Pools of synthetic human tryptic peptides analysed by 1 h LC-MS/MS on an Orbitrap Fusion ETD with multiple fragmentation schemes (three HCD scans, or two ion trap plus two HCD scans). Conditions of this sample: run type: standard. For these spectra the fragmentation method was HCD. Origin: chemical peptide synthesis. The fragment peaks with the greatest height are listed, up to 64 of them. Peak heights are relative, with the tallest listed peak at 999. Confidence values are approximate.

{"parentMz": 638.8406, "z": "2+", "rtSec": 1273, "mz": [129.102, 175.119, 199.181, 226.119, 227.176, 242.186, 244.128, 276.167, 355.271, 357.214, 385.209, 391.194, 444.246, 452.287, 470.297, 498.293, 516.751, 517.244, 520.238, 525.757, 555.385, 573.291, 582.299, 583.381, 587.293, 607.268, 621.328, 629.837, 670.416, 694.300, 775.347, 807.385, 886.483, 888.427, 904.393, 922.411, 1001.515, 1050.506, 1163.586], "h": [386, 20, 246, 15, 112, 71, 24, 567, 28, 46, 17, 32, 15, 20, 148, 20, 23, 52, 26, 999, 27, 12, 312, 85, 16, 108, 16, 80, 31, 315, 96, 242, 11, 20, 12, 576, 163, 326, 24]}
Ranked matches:
#1 ILKDLSSEDTR (99%)
Modifications: none
Chemical formula: C53H93N15O21
Precursor error: -0.3 ppm
Intensity explained: 89%
Backbone bonds with an ion: 10 of 10
Precursor neutral mass: 1275.667 Da
Order not fixed by the main ion series: none
Matched peaks: [(175.119, "y1"), (276.167, "y2"), (391.194, "y3"), (520.238, "y4"), (607.268, "y5"), (694.300, "y6"), (807.385, "y7"), (922.411, "y8"), (1050.506, "y9"), (525.757, "y9++"), (1163.586, "y10"), (582.299, "y10++"), (227.176, "b2"), (355.271, "b3"), (470.297, "b4"), (583.381, "b5"), (670.416, "b6"), (886.483, "b8"), (1001.515, "b9"), (904.393, "y8-H2O"), (516.751, "y9-H2O++"), (517.244, "y9-NH3++"), (573.291, "y10-H2O++"), (452.287, "b4-H2O"), (199.181, "a2"), (555.385, "a5"), (629.837, "parent-H2O++"), (242.186, "int LK"), (244.128, "int KD"), (357.214, "int LKD"), (444.246, "int KDLS")]